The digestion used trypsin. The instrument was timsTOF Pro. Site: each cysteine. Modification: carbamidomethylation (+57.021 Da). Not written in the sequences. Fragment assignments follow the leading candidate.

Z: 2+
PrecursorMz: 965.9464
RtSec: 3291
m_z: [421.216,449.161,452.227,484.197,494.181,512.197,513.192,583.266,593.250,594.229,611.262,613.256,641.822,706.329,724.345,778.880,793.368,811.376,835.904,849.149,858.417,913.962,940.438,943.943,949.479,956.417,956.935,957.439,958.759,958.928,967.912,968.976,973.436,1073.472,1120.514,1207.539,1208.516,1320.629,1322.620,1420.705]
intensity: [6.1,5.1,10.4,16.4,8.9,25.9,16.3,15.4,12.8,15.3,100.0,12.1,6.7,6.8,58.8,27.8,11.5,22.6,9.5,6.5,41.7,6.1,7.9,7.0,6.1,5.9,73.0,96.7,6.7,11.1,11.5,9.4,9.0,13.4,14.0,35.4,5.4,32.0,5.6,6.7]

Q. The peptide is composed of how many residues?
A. The peptide is 16 residues long.

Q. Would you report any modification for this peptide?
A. None.

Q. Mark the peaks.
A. 452.227 -> y3 | 858.417 -> y7 | 973.436 -> y8 | 1120.514 -> y9 | 1207.539 -> y10 | 1320.629 -> y11 | 778.880 -> y13 2+ | 835.904 -> y14 2+ | 512.197 -> b4 | 611.262 -> b5 | 724.345 -> b6 | 811.376 -> b7 | 1073.472 -> b9 | 956.417 -> y8-NH3 | 494.181 -> b4-H2O | 593.250 -> b5-H2O | 594.229 -> b5-NH3 | 706.329 -> b6-H2O | 793.368 -> b7-H2O | 940.438 -> b8-H2O | 484.197 -> a4 | 583.266 -> a5 | 956.935 -> p-H2O 2+ | 957.439 -> p-NH3 2+

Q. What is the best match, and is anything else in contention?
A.
- EMNHVISFDGSYVNYR	0.99

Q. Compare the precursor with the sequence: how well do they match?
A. Since the calculated m/z is 965.9412, the error works out to +5.3 ppm.

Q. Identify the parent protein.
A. DNA-directed RNA polymerase subunit (EDS130_LOCUS40686, A0A815QXZ0, Adineta ricciae), residues 2003 to 2018; number of other genes with the same peptide: 6.

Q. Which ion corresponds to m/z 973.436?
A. m/z 973.436 is due to y8, that is, the last 8 residues (DGSYVNYR), charge 1+.

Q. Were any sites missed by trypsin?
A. No site was missed.